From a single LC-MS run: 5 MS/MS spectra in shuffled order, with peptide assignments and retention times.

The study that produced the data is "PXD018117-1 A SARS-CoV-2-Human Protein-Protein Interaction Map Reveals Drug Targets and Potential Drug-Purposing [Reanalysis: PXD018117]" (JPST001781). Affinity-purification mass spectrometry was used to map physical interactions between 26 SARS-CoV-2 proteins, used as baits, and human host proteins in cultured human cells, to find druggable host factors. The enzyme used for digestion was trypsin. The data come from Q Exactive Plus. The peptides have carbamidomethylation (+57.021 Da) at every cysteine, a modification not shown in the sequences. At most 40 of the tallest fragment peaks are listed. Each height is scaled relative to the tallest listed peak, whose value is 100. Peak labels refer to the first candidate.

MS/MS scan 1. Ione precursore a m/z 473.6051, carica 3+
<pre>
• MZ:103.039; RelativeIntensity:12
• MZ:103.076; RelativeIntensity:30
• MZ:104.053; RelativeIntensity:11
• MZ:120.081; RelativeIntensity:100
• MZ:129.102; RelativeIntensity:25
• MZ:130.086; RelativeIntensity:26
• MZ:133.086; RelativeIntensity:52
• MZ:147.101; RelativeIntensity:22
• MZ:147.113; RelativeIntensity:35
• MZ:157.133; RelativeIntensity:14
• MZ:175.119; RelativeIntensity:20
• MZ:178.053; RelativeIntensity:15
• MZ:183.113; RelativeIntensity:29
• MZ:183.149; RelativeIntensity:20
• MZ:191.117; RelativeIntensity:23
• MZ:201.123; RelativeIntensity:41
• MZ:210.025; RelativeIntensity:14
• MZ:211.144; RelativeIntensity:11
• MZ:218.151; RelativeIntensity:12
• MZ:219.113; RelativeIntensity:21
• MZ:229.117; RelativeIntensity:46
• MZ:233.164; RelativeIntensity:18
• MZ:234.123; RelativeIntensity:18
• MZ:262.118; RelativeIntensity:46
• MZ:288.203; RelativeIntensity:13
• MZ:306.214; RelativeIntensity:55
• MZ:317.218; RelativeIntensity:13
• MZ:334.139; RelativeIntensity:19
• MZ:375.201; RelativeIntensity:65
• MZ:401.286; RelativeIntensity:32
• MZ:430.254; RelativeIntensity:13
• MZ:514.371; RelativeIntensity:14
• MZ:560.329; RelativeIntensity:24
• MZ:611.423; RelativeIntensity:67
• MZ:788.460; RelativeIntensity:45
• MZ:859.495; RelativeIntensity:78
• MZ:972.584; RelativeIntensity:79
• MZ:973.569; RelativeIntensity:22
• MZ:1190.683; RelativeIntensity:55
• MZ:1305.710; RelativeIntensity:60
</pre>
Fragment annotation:
| m/z | ion |
|---|---|
| 120.08 | imm. F |
| 129.10 | y1-H2O |
| 130.09 | y1-NH3 |
| 147.11 | y1 |
| 191.12 | internal AF-CO |
| 201.12 | a2 |
| 218.15 | y2 |
| 219.11 | internal AF |
| 229.12 | b2 |
| 317.22 | y3 |
| 334.14 | internal DAF |
| 430.25 | y8++ |
| 560.33 | y10++ |
| 788.46 | y7 |
| 859.50 | y8 |
| 972.58 | y9 |
| 1190.68 | y11 |
| 1305.71 | y12 |
Sequence: LDAFLASIRDVAK
How sure: very high, 99%
Recorded at 41.3 min

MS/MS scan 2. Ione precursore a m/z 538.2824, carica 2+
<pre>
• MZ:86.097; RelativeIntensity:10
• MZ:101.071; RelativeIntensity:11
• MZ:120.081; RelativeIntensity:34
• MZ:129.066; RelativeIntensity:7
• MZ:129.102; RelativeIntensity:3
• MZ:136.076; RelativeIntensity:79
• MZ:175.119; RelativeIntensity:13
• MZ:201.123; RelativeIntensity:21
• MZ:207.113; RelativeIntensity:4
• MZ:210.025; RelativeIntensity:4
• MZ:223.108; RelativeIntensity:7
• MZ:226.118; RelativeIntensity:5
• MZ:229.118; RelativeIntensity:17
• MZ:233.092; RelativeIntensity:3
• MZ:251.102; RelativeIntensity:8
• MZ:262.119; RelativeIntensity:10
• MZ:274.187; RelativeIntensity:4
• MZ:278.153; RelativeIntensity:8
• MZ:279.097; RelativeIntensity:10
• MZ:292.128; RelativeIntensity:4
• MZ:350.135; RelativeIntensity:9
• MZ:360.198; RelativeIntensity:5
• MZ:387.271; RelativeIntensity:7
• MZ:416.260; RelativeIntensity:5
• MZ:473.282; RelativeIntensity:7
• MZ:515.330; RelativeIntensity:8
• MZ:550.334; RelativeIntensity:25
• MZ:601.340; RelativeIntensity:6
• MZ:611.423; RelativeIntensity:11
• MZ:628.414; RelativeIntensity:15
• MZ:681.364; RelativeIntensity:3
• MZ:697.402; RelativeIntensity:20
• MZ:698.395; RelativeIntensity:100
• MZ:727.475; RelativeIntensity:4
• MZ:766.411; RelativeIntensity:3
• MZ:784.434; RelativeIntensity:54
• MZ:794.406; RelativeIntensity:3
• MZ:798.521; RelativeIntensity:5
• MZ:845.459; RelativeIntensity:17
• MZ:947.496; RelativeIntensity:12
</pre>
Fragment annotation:
| m/z | ion |
|---|---|
| 86.10 | imm. L/I |
| 101.07 | a2 |
| 120.08 | imm. F |
| 129.07 | b2 |
| 136.08 | imm. Y |
| 175.12 | y1 |
| 223.11 | internal YS-CO |
| 233.09 | internal YS-H2O |
| 251.10 | internal YS |
| 274.19 | y2 |
| 292.13 | b3 |
| 387.27 | y3 |
| 550.33 | y4 |
| 697.40 | y5 |
| 784.43 | y6 |
| 947.50 | y7 |
Sequence: GAYSFYIVR
How sure: very high, 99%
Probably mixed in: DLFPQIGQR (2+), giving b2 229.12, y3 360.20, y4 473.28, y5 601.34, y6 698.40, y7 845.46
Recorded at 37.4 min

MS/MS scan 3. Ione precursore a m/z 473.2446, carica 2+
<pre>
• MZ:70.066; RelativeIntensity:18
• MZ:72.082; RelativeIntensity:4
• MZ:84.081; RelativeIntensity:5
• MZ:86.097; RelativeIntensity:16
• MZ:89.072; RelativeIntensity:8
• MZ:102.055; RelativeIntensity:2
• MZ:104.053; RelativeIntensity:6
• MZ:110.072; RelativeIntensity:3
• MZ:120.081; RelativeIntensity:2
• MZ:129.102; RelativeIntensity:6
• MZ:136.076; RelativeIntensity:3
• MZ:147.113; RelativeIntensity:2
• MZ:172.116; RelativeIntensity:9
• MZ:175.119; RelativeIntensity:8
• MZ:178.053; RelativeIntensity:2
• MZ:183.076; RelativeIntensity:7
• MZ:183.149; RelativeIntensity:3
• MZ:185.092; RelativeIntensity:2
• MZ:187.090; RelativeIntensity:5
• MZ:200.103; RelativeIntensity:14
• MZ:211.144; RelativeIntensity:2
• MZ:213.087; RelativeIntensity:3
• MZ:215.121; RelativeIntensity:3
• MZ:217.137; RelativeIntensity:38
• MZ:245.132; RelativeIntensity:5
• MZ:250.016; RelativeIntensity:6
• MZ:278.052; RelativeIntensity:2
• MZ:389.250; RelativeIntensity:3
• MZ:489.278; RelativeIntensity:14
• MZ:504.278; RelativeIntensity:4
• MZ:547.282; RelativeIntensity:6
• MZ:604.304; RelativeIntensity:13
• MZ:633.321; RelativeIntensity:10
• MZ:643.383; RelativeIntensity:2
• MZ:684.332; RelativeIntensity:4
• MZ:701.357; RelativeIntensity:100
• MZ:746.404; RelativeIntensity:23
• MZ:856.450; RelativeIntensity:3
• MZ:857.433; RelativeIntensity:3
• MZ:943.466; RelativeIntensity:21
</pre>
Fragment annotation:
| m/z | ion |
|---|---|
| 70.07 | imm. P |
| 86.10 | imm. L/I |
| 104.05 | imm. M |
| 175.12 | y1 |
| 183.15 | internal IP-CO |
| 185.09 | internal PD-CO |
| 211.14 | internal IP |
| 213.09 | internal PD |
| 217.14 | a2 |
| 245.13 | b2 |
| 489.28 | y4 |
| 604.30 | y5 |
| 684.33 | y6-NH3 |
| 701.36 | y6 |
Sequence: MIPDNSLR
How sure: very high, 98%
Recorded at 21.7 min

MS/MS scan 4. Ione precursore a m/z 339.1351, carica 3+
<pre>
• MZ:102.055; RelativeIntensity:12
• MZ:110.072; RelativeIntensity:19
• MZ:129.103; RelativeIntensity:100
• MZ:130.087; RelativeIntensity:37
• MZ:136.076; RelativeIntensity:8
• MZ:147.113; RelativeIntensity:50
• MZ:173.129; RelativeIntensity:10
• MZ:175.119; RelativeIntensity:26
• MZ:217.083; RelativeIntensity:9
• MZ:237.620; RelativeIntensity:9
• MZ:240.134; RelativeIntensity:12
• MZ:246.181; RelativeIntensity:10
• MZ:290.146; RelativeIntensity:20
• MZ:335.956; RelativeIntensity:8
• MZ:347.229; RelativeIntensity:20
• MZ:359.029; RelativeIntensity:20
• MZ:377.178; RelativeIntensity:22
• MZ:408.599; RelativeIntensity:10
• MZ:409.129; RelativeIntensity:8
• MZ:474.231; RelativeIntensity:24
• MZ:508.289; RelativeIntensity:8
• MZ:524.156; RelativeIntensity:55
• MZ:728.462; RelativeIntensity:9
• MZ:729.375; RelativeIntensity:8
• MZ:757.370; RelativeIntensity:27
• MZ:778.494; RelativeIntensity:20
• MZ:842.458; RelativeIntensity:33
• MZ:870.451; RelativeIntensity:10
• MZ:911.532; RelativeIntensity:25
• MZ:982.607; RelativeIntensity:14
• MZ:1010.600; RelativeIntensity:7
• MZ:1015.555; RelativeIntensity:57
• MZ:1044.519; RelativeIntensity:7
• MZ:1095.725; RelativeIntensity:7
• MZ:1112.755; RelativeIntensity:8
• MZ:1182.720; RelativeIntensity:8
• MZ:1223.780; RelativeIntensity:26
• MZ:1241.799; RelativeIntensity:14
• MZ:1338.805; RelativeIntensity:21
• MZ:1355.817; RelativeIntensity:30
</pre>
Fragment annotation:
| m/z | ion |
|---|---|
| 102.06 | a1 |
| 110.07 | imm. H |
| 175.12 | y1 |
| 237.62 | y4++ |
| 290.15 | y2 |
| 377.18 | y3 |
| 409.13 | b3-H2O |
| 474.23 | y4 |
| 524.16 | b4-H2O |
Sequence: ECHDPSDR
How sure: very high, 98%
Recorded at 9.3 min

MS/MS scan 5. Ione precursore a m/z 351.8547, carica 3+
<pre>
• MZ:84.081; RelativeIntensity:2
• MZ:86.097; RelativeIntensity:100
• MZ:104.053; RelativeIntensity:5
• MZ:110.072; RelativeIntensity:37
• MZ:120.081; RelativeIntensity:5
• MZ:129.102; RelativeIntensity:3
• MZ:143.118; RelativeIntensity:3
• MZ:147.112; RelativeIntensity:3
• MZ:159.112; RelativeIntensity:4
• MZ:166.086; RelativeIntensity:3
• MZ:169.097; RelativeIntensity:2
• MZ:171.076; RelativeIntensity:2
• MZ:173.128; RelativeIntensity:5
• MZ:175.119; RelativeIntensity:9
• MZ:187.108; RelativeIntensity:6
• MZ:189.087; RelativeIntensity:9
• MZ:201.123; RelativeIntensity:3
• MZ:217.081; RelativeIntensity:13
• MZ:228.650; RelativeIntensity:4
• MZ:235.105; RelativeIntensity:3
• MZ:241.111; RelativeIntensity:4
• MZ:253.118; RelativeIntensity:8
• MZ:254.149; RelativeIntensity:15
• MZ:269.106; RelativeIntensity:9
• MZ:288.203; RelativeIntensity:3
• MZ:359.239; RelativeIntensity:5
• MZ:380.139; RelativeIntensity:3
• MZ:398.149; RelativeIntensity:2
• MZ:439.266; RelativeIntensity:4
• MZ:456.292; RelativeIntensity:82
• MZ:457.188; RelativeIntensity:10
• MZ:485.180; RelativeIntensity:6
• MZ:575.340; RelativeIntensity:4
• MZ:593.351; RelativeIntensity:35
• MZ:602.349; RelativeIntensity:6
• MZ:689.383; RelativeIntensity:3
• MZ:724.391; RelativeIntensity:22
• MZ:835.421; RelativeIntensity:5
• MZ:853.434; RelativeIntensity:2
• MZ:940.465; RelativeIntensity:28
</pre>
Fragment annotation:
| m/z | ion |
|---|---|
| 86.10 | imm. L/I |
| 104.05 | imm. M |
| 110.07 | imm. H |
| 169.10 | internal PA |
| 173.13 | a2 |
| 175.12 | y1 |
| 189.09 | internal SE-CO |
| 201.12 | b2 |
| 217.08 | internal SE |
| 228.65 | y4++ |
| 241.11 | internal MH-CO |
| 269.11 | internal MH |
| 288.20 | y2 |
| 359.24 | y3 |
| 380.14 | internal EMH-H2O |
| 398.15 | internal EMH |
| 439.27 | y4-NH3 |
| 456.29 | y4 |
| 485.18 | internal SEMH |
| 593.35 | y5 |
| 724.39 | y6 |
| 835.42 | y7-H2O |
| 853.43 | y7 |
| 940.47 | y8 |
Sequence: ISEMHPALR
How sure: very high, 99%
Recorded at 24.1 min